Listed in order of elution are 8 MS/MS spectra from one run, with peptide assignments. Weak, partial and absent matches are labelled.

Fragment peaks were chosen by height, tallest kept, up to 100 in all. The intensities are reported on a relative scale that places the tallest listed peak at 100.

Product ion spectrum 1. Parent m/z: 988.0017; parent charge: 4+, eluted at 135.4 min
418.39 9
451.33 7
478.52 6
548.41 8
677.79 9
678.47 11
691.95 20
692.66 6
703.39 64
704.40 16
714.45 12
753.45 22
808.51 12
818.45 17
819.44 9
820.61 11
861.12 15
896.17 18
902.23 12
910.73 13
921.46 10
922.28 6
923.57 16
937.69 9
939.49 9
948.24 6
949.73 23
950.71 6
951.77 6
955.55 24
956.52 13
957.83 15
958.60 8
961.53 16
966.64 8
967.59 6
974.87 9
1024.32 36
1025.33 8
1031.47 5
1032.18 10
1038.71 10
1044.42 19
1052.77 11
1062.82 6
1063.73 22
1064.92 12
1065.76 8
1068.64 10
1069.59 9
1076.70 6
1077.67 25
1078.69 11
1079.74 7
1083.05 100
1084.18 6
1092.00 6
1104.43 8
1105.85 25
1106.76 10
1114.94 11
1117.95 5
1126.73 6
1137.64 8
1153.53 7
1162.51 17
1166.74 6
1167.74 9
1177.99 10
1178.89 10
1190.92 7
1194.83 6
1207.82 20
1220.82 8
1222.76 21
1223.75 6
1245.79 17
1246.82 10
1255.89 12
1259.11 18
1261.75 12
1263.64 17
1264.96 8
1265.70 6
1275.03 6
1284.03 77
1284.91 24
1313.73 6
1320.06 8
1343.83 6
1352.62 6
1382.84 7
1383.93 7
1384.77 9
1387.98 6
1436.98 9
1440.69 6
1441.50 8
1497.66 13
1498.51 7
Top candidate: (+304.21)-LWSEEQPAHPLQVGAVYLGEEELLHDPMGQDR isolated at M+1 (prob. 65%); (+304.21)-LWSEEQPAHPLQ(+0.98)VGAVYLGEEELLHDPMGQDR (prob. 35%)
A deamidated peptide is hard to tell from a heavier isotope of the unmodified one.
Protein match: Thioredoxin domain-containing protein 15 (TXNDC15, Q96J42)
Fragment ions under the best match:
y6	703.39
y7	818.45
y8	955.55
y8++	478.52
y9	1068.64
y20++	1114.94
y21++	1178.89
y23++	1284.03
y25++	1387.98
b4	820.61
b5	949.73
b6	1077.67
b8	1245.79
b9	1382.84
b9++	691.95
b13++	910.73
b15++	974.87
b16++	1024.32
b18++	1162.51
b19++	1190.92
b24++	1497.66
b26+++	1083.05
b1 or y3	418.39
b17++ or y20-H2O++	1105.85
y6 isotope	704.40
y7 isotope	819.44
b5 isotope	950.71
y8 isotope	956.52
y9 isotope	1069.59
b6 isotope	1078.69
b8 isotope	1246.82
b9 isotope	1383.93

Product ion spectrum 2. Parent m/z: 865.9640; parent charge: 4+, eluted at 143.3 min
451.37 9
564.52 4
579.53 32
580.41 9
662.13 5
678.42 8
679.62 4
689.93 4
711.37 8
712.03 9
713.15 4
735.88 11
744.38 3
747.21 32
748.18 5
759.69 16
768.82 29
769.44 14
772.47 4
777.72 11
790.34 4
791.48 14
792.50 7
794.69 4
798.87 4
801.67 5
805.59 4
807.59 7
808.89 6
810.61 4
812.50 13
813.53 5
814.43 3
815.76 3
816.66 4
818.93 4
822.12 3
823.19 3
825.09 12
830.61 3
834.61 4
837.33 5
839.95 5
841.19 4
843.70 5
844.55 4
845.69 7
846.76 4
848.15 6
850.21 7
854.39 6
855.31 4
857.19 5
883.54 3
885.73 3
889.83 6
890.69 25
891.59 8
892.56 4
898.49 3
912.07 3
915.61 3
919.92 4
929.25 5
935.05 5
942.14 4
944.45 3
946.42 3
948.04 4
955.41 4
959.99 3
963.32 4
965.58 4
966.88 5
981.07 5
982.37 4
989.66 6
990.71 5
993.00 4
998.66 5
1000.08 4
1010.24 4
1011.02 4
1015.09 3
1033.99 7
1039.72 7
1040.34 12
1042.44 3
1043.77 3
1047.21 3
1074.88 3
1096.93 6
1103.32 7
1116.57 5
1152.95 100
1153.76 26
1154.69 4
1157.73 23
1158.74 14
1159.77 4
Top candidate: AYYHLLEQVAPK(+304.21)GDEEGVPAVVIDMSGLR (prob. 75%); something unlisted (prob. 25%)
Fragment ions:
y6	678.42
y7	791.48
y9	989.66
y11	1157.73
y11++	579.53
b17+++	735.88
b18++	1152.95
b18+++	768.82
b20+++	825.09
y15-H2O++	777.72
y7 isotope	792.50
y9 isotope	990.71
y11 isotope	1158.74

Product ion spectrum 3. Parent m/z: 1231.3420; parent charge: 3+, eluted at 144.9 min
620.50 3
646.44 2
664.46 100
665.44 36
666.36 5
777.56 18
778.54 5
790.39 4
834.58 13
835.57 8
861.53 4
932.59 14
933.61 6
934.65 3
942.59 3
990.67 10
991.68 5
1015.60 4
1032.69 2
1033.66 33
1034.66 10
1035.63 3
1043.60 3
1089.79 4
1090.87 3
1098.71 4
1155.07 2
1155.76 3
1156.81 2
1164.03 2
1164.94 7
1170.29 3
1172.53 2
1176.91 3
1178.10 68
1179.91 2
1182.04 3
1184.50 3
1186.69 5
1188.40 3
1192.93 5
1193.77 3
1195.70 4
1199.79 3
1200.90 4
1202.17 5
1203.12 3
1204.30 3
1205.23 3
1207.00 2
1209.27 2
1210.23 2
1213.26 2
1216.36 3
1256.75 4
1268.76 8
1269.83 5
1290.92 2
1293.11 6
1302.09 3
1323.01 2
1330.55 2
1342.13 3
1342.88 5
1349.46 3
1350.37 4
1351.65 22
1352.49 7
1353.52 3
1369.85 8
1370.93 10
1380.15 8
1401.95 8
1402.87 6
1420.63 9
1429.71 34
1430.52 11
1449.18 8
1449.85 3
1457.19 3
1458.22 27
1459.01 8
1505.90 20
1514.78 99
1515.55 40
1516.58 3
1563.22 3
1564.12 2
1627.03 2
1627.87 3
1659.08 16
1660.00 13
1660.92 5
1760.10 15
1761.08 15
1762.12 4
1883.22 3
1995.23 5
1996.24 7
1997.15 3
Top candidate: (+304.21)-LEDQAATPTGLGSLTPSAAGSTASLVGVGLPPPTPR isolated at M+1 (prob. 90%)
PTMs: a TMTpro tag on the N-terminus
Protein match: KN motif and ankyrin repeat domain-containing protein 2 (KANK2, Q63ZY3)
Order not fixed by the main ion series: L1-A5, P8-L11, G12-L14, P16-A19, G20-L25, G27-V28, P31-R36
Fragment ions:
y6	664.46
y7	777.56
y8	834.58
y10	990.67
y11	1089.79
b5	861.53
b6	932.59
b7	1033.66
b11	1401.95
b14	1659.08
b15	1760.10
b19++	1043.60
b26++	1351.65
b28++	1429.71
b29++	1458.22
b30++	1514.78
y6-H2O	646.44
b7-H2O	1015.60
b27-H2O++	1370.93
b28-H2O++	1420.63
b29-H2O++	1449.18
b27++ or y30++	1380.15
y6 isotope	665.44
y7 isotope	778.54
y8 isotope	835.57
y10 isotope	991.68
b7 isotope	1034.66
y11 isotope	1090.87
b11 isotope	1402.87
b15 isotope	1761.08

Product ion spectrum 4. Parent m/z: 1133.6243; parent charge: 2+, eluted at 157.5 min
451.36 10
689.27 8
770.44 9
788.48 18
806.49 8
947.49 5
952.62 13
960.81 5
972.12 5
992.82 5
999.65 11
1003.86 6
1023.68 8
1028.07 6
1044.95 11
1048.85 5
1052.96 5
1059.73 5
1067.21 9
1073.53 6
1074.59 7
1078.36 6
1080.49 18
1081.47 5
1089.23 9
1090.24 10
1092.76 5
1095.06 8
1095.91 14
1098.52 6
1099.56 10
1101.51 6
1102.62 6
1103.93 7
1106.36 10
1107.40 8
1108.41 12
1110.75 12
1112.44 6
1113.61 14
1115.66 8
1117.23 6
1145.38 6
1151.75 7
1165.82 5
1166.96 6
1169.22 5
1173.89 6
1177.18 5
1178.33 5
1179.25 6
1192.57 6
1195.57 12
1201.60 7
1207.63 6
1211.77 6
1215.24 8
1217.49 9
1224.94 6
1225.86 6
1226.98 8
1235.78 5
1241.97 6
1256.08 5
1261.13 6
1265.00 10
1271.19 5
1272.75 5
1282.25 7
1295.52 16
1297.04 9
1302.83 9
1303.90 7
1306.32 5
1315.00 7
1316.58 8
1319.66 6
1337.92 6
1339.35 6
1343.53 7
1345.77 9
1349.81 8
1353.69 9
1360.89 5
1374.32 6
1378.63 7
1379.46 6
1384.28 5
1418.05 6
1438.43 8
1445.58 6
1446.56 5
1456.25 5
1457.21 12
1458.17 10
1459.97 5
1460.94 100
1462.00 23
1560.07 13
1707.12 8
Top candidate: ETETVFVPVIQAGMEALK(+304.21) (prob. 80%); something unlisted (prob. 20%)
Fragment ions:
y1	451.36
y6	952.62
y7	1023.68
y8	1151.75
y11	1460.94
y12	1560.07
y13	1707.12
b7	806.49
b10	1115.66
y10-H2O	1345.77
b7-H2O	788.48
b13-H2O	1353.69
y11 isotope	1462.00

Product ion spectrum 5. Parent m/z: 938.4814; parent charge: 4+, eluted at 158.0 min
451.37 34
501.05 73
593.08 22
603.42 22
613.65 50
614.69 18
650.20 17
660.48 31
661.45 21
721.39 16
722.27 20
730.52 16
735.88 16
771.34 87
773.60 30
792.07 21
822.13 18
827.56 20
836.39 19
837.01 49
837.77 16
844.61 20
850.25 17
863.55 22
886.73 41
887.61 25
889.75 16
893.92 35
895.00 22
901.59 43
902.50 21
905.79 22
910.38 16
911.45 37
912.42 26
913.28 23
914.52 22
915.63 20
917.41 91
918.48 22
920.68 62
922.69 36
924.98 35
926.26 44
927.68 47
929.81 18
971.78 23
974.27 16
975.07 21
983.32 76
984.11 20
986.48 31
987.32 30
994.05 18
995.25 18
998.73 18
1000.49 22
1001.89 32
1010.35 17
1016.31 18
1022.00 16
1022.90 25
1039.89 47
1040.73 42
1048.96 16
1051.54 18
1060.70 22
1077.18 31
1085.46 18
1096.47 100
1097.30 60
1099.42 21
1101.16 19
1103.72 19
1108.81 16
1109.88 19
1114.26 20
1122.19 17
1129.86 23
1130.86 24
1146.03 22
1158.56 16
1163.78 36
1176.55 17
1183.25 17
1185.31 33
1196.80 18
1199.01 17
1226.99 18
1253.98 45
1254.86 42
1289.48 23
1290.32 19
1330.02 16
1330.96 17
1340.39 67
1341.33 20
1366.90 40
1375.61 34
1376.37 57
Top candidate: (+304.21)-AGGLGINLATADTVIIYDSDWNPHN(+0.98)DIQAFSR isolated at M+1 (prob. 65%); (+304.21)-AGGLGINLATADTVIIYDSDWNPHNDIQ(+0.98)AFSR isolated at M+1 (prob. 10%); (+304.21)-AGGLGINLATADTVIIYDSDWN(+0.98)PHNDIQAFSR isolated at M+1 (prob. 10%)
Fragment ions under the best match:
y6	721.39
y7	836.39
y14++	844.61
y16++	983.32
y17++	1039.89
y18++	1096.47
y19++	1146.03
y20++	1196.80
y21++	1253.98
y23++	1340.39
y23+++	893.92
y24++	1375.61
b4	603.42
b5	660.48
b6	773.60
b8	1000.49

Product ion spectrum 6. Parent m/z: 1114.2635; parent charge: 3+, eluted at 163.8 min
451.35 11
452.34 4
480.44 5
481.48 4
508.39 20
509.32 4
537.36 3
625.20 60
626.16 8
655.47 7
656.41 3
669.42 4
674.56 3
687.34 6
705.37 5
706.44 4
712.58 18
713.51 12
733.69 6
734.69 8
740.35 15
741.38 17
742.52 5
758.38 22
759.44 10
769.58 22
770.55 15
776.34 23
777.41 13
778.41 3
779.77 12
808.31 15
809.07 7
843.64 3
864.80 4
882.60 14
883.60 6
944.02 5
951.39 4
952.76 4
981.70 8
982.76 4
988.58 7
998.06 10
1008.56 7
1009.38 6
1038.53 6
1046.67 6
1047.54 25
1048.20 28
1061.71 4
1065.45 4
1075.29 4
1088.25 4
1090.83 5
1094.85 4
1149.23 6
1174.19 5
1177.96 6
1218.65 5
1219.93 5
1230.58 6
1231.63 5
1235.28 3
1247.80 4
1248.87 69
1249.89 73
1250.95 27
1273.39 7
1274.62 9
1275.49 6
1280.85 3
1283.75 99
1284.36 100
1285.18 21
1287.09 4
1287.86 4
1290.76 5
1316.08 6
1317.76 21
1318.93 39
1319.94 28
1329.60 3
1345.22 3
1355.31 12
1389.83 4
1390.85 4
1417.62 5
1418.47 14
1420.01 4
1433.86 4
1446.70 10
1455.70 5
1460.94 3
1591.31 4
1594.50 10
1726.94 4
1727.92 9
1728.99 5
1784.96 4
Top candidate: STSASAEAAPDGPALEEAAGPLVPGLVLGGFGK(+304.21) (prob. 99%)
PTMs: a TMTpro tag on K33
Protein match: ATP-dependent RNA helicase DDX51 (DDX51, Q8N8A6)
Order not fixed by the main ion series: S1-A8, P10-E16, E17-A18, P24-G25
Fragment ions:
y1	451.35
y2	508.39
y3	655.47
y4	712.58
y5	769.58
y6	882.60
y7	981.70
y8	1094.85
y10	1248.87
y10++	625.20
y11++	674.56
y12	1460.94
y13++	779.77
y14++	808.31
y15++	843.64
y25++	1318.93
b8	705.37
b9	776.34
b16	1455.70
b19	1726.94
b8-H2O	687.34
b9-H2O	758.38
y1 isotope	452.34
y2 isotope	509.32
y3 isotope	656.41
b9-H2O isotope	759.44
b9 isotope	777.41
y7 isotope	982.76

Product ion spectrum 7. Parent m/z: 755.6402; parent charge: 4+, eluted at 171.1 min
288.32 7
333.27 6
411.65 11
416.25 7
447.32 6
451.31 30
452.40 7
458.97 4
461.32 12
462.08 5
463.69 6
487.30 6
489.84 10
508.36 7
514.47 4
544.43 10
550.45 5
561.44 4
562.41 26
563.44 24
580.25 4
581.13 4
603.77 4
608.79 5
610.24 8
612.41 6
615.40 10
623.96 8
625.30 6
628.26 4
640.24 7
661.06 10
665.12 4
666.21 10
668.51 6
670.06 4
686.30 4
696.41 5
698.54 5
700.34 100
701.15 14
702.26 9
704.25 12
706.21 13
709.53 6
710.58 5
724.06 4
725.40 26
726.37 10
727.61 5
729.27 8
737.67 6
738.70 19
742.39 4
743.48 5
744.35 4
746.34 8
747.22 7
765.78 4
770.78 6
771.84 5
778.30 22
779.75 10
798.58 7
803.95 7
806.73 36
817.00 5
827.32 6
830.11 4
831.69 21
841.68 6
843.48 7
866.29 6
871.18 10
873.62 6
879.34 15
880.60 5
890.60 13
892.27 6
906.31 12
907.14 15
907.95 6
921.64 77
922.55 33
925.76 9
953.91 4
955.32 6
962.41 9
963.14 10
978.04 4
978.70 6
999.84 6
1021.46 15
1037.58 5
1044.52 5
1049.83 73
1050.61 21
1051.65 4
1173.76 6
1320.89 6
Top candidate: (+304.21)-YAGEPVPFIEPPESFEFYAQQLR isolated at M+1 (prob. 99%)
PTMs: a TMTpro tag on the N-terminus
Protein match: Leucine-rich PPR motif-containing protein, mitochondrial (LRPPRC, P42704)
Order not fixed by the main ion series: Y1-E4, P5-V6, P7-I9, E13-E16, L22-R23
Fragment ions:
y2	288.32
y3	416.25
y4	544.43
y5	615.40
y6	778.30
y7	925.76
y11++	709.53
y13++	806.73
y14++	871.18
y17++	1049.83
b4	725.40
b6	921.64
b6++	461.32
y11-H2O++	700.34
b4 isotope	726.37
b6 isotope	922.55

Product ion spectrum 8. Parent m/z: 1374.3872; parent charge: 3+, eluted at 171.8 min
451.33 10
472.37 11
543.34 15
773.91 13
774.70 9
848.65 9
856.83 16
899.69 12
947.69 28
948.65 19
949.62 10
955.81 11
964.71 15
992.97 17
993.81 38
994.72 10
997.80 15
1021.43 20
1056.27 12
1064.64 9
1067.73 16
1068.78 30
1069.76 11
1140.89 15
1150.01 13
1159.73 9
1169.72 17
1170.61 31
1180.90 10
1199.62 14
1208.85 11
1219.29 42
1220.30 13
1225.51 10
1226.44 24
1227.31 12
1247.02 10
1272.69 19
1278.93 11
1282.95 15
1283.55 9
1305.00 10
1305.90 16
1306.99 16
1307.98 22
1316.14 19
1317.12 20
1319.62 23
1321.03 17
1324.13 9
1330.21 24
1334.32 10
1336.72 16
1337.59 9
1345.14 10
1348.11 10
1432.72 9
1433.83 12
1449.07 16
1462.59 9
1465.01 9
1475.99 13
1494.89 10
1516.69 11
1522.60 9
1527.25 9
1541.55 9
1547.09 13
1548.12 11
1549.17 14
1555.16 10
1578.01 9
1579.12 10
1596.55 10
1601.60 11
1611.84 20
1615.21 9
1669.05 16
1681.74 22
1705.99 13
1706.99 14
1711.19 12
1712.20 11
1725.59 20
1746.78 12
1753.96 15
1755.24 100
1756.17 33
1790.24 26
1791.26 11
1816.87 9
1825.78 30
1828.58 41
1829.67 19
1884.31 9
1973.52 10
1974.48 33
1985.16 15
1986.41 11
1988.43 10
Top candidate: (+304.21)-LLISHEAPLTGGFASEISSTVQEEC(+57.02)FLNLEAPISR isolated at M+1 (prob. 75%); (+304.21)-LLISHEAPLTGGFASEISSTVQ(+0.98)EEC(+57.02)FLNLEAPISR (prob. 10%); something unlisted (prob. 15%)
A deamidated peptide is hard to tell from a heavier isotope of the unmodified one.
Protein match: 2-oxoisovalerate dehydrogenase subunit beta, mitochondrial (BCKDHB, P21953)
Fragment ions under the best match:
y4	472.37
y5	543.34
y8	899.69
y10	1159.73
y11	1319.62
y14	1705.99
y28++	1527.25
b6	997.80
b7	1068.78
b9	1278.93
b16++	964.71
b17++	1021.43
b18++	1064.64
b23++	1336.72
b26++	1555.16
b34++	1973.52
b7 isotope	1069.76
y14 isotope	1706.99

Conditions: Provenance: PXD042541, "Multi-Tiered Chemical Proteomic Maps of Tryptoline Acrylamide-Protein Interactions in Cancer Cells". Sample source (organism): Homo sapiens. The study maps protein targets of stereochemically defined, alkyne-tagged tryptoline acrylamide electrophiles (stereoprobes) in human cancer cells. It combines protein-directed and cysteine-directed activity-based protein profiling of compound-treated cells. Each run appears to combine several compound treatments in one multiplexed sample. Conditions of this sample: strain: Ramos; material: cells. Proteins were proteolysed with trypsin. The experiment used CID for fragmentation. Fragment masses are of low resolution, good to about 0.5 m/z.